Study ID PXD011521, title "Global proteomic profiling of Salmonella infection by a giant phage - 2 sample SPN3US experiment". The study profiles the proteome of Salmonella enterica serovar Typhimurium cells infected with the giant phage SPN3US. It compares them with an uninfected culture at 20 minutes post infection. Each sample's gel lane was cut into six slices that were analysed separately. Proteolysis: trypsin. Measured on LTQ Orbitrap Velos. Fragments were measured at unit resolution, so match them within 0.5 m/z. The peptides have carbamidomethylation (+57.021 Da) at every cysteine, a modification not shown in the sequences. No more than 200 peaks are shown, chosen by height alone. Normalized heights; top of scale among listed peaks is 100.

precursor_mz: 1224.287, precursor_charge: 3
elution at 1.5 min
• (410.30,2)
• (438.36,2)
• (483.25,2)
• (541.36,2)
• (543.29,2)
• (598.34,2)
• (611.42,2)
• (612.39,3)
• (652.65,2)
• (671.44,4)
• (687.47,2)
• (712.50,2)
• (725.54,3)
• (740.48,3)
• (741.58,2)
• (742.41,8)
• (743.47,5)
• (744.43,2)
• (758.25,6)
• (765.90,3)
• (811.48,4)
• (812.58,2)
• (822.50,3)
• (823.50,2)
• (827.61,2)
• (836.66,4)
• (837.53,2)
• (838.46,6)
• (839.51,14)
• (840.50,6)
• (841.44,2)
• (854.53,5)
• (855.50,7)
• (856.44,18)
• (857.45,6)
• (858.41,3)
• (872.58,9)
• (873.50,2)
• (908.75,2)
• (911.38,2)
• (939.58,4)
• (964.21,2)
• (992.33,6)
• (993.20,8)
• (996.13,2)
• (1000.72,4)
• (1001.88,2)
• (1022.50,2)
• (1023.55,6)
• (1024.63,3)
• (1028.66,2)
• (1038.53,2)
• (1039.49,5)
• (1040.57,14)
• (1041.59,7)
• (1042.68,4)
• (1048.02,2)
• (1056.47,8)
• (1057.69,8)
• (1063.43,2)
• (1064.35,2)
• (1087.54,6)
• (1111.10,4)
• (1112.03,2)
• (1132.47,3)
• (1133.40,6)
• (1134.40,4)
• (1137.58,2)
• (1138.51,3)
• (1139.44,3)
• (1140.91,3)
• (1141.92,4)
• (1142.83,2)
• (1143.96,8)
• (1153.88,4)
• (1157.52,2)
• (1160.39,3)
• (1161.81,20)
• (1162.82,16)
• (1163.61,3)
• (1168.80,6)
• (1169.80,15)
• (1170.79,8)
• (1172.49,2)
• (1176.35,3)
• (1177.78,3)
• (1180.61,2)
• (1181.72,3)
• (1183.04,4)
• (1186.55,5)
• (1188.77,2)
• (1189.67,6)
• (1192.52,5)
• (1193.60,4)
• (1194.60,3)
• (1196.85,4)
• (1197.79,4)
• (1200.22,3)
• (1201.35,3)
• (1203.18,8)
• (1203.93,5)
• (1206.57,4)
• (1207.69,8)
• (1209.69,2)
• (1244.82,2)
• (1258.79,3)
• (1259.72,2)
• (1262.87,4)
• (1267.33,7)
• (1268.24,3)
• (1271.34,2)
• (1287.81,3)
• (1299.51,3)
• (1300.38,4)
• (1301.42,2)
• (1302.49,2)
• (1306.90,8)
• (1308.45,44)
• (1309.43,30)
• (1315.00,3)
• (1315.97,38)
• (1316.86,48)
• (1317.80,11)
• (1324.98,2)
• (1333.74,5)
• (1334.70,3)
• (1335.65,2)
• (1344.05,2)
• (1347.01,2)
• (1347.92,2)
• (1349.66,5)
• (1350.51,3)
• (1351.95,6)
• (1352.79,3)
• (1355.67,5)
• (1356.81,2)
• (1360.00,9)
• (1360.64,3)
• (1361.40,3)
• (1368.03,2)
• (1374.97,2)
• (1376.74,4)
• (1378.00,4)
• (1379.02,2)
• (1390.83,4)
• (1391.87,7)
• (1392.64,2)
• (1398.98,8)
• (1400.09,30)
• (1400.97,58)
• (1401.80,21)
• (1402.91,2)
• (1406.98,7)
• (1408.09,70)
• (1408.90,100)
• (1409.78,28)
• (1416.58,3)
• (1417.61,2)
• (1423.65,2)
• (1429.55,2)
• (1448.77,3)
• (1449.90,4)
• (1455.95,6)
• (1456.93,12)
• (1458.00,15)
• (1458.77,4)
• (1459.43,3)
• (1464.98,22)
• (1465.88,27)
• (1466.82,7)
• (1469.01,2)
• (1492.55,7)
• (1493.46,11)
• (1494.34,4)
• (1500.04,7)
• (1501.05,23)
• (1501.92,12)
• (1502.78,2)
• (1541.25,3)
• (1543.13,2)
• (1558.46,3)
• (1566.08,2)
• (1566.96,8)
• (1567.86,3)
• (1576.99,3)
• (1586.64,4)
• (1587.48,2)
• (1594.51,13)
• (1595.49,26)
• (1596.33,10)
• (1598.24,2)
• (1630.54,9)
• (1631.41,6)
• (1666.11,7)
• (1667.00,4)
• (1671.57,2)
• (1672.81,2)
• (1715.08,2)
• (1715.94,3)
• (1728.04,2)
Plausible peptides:
#1 LQVAAGMANPSPP(+15.99)VGPALGQQGVNIMEFCK(+42.05)AFNAK | 10%
#2 LQVAAGMANPSPPVGPALGQQGVNIM(+15.99)EFCK(+42.05)AFNAK | 5%
#3 LQVAAGMANPSP(+15.99)PVGPALGQQGVNIMEFCK(+42.05)AFNAK | 5%
#4 LQVAAGMANP(+15.99)SPPVGPALGQQGVNIMEFCK(+42.05)AFNAK | 5%
Precursor neutral mass: 3669.839 Da
Ions assigned (best match):
mz,ion
483.25,b5
671.44,b7
742.41,b8
839.51,b9-NH3 or y23-H2O^3+
856.44,b9
857.45,b9 isotope
1040.57,b11
1041.59,b11 isotope
1137.58,b12
1143.96,y33^3+
1161.81,y21^2+
1315.97,y24^2+
1349.66,b14
1350.51,b14 isotope
1360.00,y25^2+
1400.97,y11
1401.80,y11 isotope
1408.09,y26^2+
1501.05,y28^2+
1630.54,y31^2+